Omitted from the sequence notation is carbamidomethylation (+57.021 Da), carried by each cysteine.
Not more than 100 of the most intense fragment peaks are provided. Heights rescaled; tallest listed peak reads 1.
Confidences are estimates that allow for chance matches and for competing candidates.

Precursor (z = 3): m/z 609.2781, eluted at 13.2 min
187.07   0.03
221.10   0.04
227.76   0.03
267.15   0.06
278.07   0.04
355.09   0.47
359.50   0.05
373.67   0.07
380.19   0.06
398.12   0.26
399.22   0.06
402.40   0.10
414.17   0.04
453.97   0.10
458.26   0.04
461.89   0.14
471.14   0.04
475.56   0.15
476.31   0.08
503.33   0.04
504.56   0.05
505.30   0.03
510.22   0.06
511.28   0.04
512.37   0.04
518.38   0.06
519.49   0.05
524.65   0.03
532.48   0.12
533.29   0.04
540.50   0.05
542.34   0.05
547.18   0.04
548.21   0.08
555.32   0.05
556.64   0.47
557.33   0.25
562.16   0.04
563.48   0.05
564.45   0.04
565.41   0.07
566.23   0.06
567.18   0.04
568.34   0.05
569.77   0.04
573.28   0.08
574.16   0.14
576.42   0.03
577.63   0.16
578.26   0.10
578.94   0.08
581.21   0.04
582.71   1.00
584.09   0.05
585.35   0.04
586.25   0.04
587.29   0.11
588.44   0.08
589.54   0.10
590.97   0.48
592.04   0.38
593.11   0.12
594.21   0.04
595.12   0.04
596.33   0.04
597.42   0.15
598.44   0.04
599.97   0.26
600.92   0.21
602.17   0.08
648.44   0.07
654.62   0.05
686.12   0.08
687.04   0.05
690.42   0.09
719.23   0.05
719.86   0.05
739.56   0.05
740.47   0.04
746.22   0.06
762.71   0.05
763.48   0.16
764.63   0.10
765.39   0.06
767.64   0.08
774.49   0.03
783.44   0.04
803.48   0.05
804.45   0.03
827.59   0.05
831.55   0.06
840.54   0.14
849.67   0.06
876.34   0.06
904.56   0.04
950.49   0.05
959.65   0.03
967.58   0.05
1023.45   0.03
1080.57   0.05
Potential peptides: {"RCHEYGFLDEEKDK": 0.99}
Modified residues: only the fixed ones
Matched intensity: 19%
From protein: Small ribosomal subunit protein uS4 (LINF_070012400, A0A6L0XRV2)
Position in protein: 78-91
Order not shown by the fragments: C2-H3, E4-Y5, E10-D13
What each peak is:
355.09 b8 3+ or y9-H2O 3+
402.40 b6 2+
453.97 b3
475.56 b7 2+
532.48 b8 2+
557.33 y13 3+
648.44 y5
763.48 y6
764.63 y6 isotope
840.54 b13 2+
876.34 y7
950.49 b7
1023.45 y8
1080.57 y9

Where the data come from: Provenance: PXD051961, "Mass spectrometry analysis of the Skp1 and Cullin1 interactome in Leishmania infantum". Taxonomy: Leishmania infantum. Affinity purification–mass spectrometry was used to define the interactomes of the Cullin-1-RING ligase components SKP1 and CUL1 in Leishmania infantum promastigotes. Lines expressing endogenously tagged 3xmyc-mCherry::SKP1 or 3xmyc-mCherry::CUL1 (three replicates each) were immunoprecipitated with anti-myc beads and compared to the untagged parental Cas9 T7 line (two replicates) as a negative control. Recorded for this sample: material: promastigote cells; genotype: 3xmyc-mCherry::CUL1 tagged; treatment: anti-myc pull-down, bait CUL1; extract: anti-myc immunoprecipitate, on-bead tryptic digest. Peptides were generated by digestion with trypsin. Acquired on LTQ Orbitrap Velos with CID. Fragments were measured at unit resolution, so match them within 0.5 m/z.